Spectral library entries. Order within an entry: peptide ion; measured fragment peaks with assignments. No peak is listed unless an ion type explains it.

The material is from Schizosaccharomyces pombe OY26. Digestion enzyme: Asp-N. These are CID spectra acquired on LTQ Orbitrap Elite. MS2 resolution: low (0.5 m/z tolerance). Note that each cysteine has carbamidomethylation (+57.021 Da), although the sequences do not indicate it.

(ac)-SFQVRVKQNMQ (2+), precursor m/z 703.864
* 887.56 : 999 <b7>
* 759.43 : 725 <b6>
* 660.39 : 656 <b5>
* 631.13 : 577 <b10 2+>
* 1015.61 : 434 <b8>
* 888.55 : 387 <b7 M+1>
* 502.23 : 325 <y4-H2O>
* 903.54 : 309 <y7>
* 648.35 : 261 <y5>
* 1129.59 : 177 <b9>
* 661.55 : 173 <b5 M+1>
* 405.20 : 163 <b3>
* 886.49 : 161 <y7-NH3>
* 1016.56 : 159 <b8 M+1>
* 760.62 : 159 <b6 M+1>
* 869.50 : 145 <b7-H2O>
* 747.38 : 135 <y6>
* 997.58 : 128 <b8-H2O>
* 904.53 : 127 <y7 M+1>
Conf.: near certain, 99%